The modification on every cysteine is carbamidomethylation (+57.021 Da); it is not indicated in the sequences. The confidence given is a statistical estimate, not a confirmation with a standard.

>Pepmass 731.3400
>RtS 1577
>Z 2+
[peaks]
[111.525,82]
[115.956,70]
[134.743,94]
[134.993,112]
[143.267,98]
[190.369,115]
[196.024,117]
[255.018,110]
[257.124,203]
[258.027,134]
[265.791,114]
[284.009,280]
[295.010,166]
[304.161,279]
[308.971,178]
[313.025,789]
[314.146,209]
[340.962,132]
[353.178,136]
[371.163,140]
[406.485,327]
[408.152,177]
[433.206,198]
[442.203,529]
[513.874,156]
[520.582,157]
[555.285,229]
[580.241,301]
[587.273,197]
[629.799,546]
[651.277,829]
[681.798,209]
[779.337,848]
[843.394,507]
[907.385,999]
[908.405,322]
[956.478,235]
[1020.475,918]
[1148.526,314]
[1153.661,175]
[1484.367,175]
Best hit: ANQQLQQAM(+15.99)EER (confidence 99%)
PTMs: oxidation on M9; Formula: C57H96N20O23S; Error: -1.6 ppm; Intensity explained: 60%; Backbone bonds with an ion: 8 of 11; From protein: Golgin subfamily A member 2 (GOLGA2, Q08379); Protein positions: 361-372; Order not shown by the fragments: A1-Q3, E11-R12
Peak annotations:
m/z 257.124: internal-QQ
m/z 304.161: y2
m/z 314.146: b3
m/z 433.206: y3
m/z 442.203: b4
m/z 555.285: b5
m/z 580.241: y4
m/z 629.799: y10-18^2+
m/z 651.277: y5
m/z 779.337: y6
m/z 843.394: y7-64
m/z 907.385: y7
m/z 956.478: y8-64
m/z 1020.475: y8
m/z 1148.526: y9

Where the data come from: The biological material was derived from Homo sapiens. Tandem mass spectra were obtained by HCD.